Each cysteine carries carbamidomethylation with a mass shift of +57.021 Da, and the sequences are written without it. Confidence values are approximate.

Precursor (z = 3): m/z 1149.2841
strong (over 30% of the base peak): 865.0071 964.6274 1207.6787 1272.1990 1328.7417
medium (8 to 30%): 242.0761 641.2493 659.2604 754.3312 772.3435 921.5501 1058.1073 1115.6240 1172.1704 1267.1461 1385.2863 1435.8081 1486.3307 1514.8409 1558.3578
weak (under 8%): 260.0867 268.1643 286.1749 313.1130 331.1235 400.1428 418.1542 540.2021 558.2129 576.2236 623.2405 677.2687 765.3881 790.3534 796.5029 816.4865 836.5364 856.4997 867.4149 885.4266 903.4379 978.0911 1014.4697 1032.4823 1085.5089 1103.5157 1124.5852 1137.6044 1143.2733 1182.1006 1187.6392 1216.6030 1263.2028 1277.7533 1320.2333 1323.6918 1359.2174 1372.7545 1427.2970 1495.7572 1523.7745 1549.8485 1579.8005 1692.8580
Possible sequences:
1. DGSASGTTLLEALDCILPPTRPTDKPLRLPLQ, very high
PTMs: only the fixed ones
Chemical formula: C150H253N41O49S
Source protein: Elongation factor 1-alpha 1 (Eef1a1, P10126)
Location: 220-251
Species: Mus musculus
Observed mass: 3444.830 Da
Fragment assignments: 836.5364 -> y7 | 964.6274 -> y8 | 1277.7533 -> y11 | 816.4865 -> y14(2+) | 865.0071 -> y15(2+) | 921.5501 -> y16(2+) | 978.0911 -> y17(2+) | 1058.1073 -> y18(2+) | 1115.6240 -> y19(2+) | 1172.1704 -> y20(2+) | 1207.6787 -> y21(2+) | 1272.1990 -> y22(2+) | 1328.7417 -> y23(2+) | 1385.2863 -> y24(2+) | 1435.8081 -> y25(2+) | 1486.3307 -> y26(2+) | 1514.8409 -> y27(2+) | 1558.3578 -> y28(2+) | 260.0867 -> b3 | 331.1235 -> b4 | 418.1542 -> b5 | 576.2236 -> b7 | 677.2687 -> b8 | 790.3534 -> b9 | 903.4379 -> b10 | 1032.4823 -> b11 | 1103.5157 -> b12 | 1216.6030 -> b13 | 856.4997 -> y15-17(2+) | 1263.2028 -> y22-18(2+) | 1320.2333 -> y23-17(2+) | 1427.2970 -> y25-17(2+) | 1549.8485 -> y28-17(2+) | 242.0761 -> b3-18 | 313.1130 -> b4-18 | 400.1428 -> b5-18 | 558.2129 -> b7-18 | 659.2604 -> b8-18 | 772.3435 -> b9-18 | 885.4266 -> b10-18 | 1014.4697 -> b11-18 | 1085.5089 -> b12-18 | 1143.2733 -> parent-18(3+)

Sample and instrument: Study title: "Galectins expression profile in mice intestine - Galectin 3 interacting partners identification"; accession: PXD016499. Sampled organism(s): Mus musculus. Experimental condition: strain: C57BL/6; material: jejunum enterocytes. The sample was digested using trypsin. Fragmentation was done with HCD.